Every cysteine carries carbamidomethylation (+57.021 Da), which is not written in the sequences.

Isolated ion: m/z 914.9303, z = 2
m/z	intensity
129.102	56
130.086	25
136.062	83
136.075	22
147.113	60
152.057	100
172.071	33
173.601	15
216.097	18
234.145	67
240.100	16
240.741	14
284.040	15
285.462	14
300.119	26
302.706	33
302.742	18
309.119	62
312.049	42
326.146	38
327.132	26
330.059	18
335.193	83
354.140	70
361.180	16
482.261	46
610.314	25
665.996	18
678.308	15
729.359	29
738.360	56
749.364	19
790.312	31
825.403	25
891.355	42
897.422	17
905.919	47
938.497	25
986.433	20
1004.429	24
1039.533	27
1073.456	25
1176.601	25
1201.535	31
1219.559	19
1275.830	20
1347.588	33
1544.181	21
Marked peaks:
* 129.102 = y1-H2O
* 130.086 = y1-NH3
* 147.113 = y1
* 172.071 = GN internal
* 216.097 = SQ internal
* 234.145 = y2
* 240.100 = b3
* 300.119 = PSD internal
* 326.146 = a4
* 335.193 = y3
* 354.140 = b4
* 482.261 = y4
* 610.314 = y5
* 729.359 = y13-H2O^2+
* 738.360 = y13^2+
* 790.312 = b8
* 825.403 = y7
* 891.355 = b9
* 905.919 = prec-H2O^2+
* 938.497 = y8
* 986.433 = b10-H2O
* 1004.429 = b10
* 1039.533 = y9
* 1073.456 = b11-H2O
* 1176.601 = y10
* 1201.535 = b12-H2O
* 1347.588 = b13
Likeliest peptide: [-17.0265]-QAGNPSDHTLSQQFTSK
Estimated confidence: 0.99
Modified residues: cyclisation to pyroglutamate on the N-terminus; Elemental formula: C77H117N23O29; Explained intensity: 62%; Backbone bonds with an ion: 11 of 16; Protein: FERM domain-containing protein (tln-1, G5EGK1); Taxon: Caenorhabditis elegans; Neutral mass: 1827.846 Da

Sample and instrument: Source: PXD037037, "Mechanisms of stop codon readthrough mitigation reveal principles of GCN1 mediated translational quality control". Organisms in this study: Caenorhabditis elegans and Homo sapiens. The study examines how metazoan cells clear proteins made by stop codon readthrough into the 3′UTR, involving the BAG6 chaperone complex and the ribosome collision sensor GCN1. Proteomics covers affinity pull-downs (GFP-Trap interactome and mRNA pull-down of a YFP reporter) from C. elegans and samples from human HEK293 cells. Digestion was done with trypsin. Acquisition: HCD on Q Exactive HF.